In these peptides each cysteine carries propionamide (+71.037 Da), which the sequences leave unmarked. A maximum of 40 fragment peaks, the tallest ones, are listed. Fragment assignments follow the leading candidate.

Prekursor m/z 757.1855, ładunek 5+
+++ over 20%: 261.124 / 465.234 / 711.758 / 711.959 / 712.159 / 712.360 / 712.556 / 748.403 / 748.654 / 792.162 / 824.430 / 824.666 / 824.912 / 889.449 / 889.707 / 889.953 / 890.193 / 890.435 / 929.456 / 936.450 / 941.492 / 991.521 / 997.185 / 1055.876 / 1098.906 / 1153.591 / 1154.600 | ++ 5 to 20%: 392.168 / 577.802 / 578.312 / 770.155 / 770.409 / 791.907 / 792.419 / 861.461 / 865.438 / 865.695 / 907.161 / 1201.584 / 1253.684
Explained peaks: 1154.600 (y10) | 929.456 (y8) | 712.159 (y30 5+ M+2) | 712.360 (y30 5+ M+3) | 711.758 (y30 5+) | 711.959 (y30 5+ M+1) | 997.185 (y25 3+) | 991.521 (y17 2+) | 465.234 (y8 2+) | 1098.906 (y28 3+) | 577.802 (y10 2+) | 1253.684 (y11)
Leading candidate: INPYMSSPCHIEMILTEKEQIVPKPEEEVAQK
Assignment confidence: uncertain
Measured neutral mass: 3780.891 Da

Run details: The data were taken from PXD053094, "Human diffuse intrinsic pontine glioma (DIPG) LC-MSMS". Organism: Homo sapiens. Experimental condition: material: anti-Flag immunoprecipitate from whole-cell lysate; extract: Flag affinity pull-down, SDS-PAGE gel bands. Proteolysis: trypsin. Measured on Q Exactive HF (HCD).